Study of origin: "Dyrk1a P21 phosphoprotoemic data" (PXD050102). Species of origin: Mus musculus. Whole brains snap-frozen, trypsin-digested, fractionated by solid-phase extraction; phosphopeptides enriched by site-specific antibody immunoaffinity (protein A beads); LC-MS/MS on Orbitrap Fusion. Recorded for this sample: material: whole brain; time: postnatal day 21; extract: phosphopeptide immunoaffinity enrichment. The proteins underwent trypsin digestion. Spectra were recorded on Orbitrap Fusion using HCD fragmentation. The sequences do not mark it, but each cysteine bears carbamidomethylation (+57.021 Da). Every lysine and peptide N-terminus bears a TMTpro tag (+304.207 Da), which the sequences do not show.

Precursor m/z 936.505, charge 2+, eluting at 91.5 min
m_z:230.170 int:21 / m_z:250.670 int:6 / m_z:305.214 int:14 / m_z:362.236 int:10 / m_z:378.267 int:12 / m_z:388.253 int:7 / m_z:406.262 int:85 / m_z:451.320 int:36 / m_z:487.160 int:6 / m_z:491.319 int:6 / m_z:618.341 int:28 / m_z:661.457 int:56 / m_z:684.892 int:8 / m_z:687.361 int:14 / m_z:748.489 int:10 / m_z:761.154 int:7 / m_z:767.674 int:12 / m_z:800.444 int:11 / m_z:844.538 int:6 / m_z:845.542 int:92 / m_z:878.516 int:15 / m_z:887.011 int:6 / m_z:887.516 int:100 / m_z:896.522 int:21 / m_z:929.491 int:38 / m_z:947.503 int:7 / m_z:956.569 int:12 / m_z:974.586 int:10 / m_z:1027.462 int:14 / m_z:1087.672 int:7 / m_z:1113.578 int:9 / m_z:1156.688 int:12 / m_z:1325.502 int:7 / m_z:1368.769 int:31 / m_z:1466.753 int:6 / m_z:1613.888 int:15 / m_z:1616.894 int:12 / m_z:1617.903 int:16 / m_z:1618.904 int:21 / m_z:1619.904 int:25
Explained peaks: 451.320: y1, 661.457: y3, 748.489: y4, 845.542: y5, 974.586: y6, 1087.672: y7, 1466.753: y10, 406.262: b1, 618.341: b3, 1027.462: b6, 956.569: y6-H2O, 1156.688: y8-H3PO4, 1368.769: y10-H3PO4, 684.892: y10-H3PO4^2, 687.361: b4-H3PO4, 800.444: b5-H3PO4, 929.491: b6-H3PO4, 1113.578: b8-H3PO4, 378.267: a1, 887.516: precursor-H3PO4^2, 305.214: cleaved tag
Match: TPDS[Phospho]LEPSPLK
Match confidence: 99%
Could also be: none
Modifications: phosphorylation on S4; Theoretical neutral mass: 1870.9938 Da; Backbone bonds with an ion: 8 of 10; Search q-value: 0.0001; Source protein: Ankyrin-2 (Ank2, Q8C8R3); Location: 2410-2420; Organism: Mus musculus